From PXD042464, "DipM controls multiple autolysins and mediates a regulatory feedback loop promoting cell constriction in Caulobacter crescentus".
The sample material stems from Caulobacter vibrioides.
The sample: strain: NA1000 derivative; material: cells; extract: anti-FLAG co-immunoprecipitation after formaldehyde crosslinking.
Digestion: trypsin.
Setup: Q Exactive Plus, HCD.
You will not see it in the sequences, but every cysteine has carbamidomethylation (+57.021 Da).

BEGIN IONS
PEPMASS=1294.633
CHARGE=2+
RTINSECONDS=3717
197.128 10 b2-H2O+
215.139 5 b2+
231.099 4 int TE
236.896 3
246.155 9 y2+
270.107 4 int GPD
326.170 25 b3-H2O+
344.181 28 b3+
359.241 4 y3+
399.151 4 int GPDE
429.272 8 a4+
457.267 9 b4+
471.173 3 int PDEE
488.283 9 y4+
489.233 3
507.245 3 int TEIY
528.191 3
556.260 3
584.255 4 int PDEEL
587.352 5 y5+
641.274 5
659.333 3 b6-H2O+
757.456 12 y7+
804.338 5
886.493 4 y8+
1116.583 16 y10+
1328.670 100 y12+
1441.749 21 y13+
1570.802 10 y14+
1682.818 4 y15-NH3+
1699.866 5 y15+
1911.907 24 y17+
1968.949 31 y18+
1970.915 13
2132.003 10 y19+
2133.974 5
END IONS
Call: LTEIYGPDEELPDTEEGLVELAR [secure, 99%]
Calculated monoisotopic mass: 2587.2541 Da; Matched intensity: 91%; Bonds covered: 16 of 22; From protein: DNA-directed RNA polymerase subunit beta (rpoB, B8GZW7); Residues: 1166-1188; Order not shown by the fragments: L1-T2, P7-D8, P12-D13, T14-E15, G17-L18, A22-R23